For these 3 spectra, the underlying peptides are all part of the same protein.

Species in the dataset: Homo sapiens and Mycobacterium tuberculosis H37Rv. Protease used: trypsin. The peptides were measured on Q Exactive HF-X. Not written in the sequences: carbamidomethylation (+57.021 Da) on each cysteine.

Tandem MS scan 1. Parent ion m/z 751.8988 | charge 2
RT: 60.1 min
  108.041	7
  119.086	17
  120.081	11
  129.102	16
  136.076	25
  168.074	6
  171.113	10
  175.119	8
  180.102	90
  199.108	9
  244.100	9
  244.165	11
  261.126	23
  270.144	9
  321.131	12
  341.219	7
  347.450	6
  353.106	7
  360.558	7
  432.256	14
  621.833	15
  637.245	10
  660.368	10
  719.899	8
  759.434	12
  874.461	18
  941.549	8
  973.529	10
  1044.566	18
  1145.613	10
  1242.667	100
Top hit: IM(ox)PTAVDVLDSIGR [very high, 99%]
Ions assigned: 171.11 internal-AV | 175.12 y1 | 199.11 internal-PT | 261.13 b2 | 270.14 internal-PTA | 432.26 y4 | 621.83 y12^2+ | 660.37 y6 | 719.90 parent-CH4SO^2+ | 759.43 y7 | 874.46 y8 | 973.53 y9 | 1044.57 y10 | 1145.61 y11 | 1242.67 y12

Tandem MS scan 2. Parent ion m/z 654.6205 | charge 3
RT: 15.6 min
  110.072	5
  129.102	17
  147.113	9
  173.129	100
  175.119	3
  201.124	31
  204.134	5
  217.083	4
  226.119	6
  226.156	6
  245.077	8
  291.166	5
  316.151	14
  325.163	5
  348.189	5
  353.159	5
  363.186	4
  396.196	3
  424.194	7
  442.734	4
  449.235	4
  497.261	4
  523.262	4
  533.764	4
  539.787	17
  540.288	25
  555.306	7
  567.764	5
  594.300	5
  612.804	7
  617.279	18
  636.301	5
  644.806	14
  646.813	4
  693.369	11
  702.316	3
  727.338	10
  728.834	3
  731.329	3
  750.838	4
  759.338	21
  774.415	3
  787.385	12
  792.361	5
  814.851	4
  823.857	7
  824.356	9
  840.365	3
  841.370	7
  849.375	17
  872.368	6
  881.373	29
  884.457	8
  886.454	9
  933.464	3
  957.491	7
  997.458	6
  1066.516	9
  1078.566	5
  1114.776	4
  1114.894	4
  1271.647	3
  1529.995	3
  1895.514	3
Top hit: SLDEGGDGPHGVM(ox)SGTTGSGK [very high, 99%]
Ions assigned: 110.07 imm H | 129.10 y1-H2O | 147.11 y1 | 173.13 a2 | 201.12 b2 | 204.13 y2 | 217.08 internal-DE-CO | 245.08 internal-DE | 291.17 y3 | 316.15 b3 | 348.19 y4 | 449.24 y5 | 567.76 y12^2+ | 612.80 y14-CH4SO^2+ | 644.81 y14^2+ | 702.32 y15^2+ | 727.34 y17-CH4SO^2+ | 759.34 y17^2+ | 814.85 y18-H2O^2+ | 823.86 y18^2+ | 824.36 y9-NH3 | 841.37 y9 | 849.38 y19-CH4SO^2+ | 872.37 y19-H2O^2+ | 881.37 y19^2+ | 933.46 y11-CH4SO | 997.46 y11

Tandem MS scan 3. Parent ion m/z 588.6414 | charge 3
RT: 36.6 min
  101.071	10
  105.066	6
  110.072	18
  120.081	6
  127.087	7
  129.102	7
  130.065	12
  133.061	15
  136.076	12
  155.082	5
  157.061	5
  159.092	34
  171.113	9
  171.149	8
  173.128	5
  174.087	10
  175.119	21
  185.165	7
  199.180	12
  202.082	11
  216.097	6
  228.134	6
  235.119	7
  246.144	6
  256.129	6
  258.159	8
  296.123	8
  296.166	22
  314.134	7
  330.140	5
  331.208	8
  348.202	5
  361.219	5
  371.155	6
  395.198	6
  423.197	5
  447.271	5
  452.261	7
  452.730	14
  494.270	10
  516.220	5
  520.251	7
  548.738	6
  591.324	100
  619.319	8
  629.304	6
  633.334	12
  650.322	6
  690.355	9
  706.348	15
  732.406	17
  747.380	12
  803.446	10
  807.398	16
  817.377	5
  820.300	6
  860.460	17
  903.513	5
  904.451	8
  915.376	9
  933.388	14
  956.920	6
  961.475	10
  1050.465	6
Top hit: IPHVGEVAGPTDPYGVR [very high, 99%]
Ions assigned: 110.07 imm H | 127.09 internal-GP-CO | 136.08 imm Y | 155.08 internal-GP | 171.11 internal-VA | 175.12 y1 | 228.13 internal-VAG | 235.12 internal-PH | 256.13 internal-GPT | 296.12 internal-PTD-H2O | 296.17 y5^2+ | 314.13 internal-PTD | 331.21 y3 | 348.20 b3 | 371.16 internal-GPTD | 395.20 y7-H2O^2+ | 423.20 internal-HVGE | 447.27 b4 | 452.73 y8^2+ | 494.27 y4 | 520.25 internal-PHVGE | 591.32 y5 | 619.32 internal-PHVGEV | 633.33 b6 | 650.32 y13-H2O^2+ | 706.35 y6 | 732.41 b7 | 803.45 b8 | 807.40 y7 | 860.46 b9 | 904.45 y8 | 961.48 y9

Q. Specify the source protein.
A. ESX-5 secretion system protein EccC5 (eccC5, P9WNA5, Mycobacterium tuberculosis).

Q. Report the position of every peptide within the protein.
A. SLDEGGDGPHGVMSGTTGSGK (485-505), IMPTAVDVLDSIGR (623-636), IPHVGEVAGPTDPYGVR (920-936).

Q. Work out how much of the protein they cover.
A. Sequence coverage is 4% (52 of 1391 residues).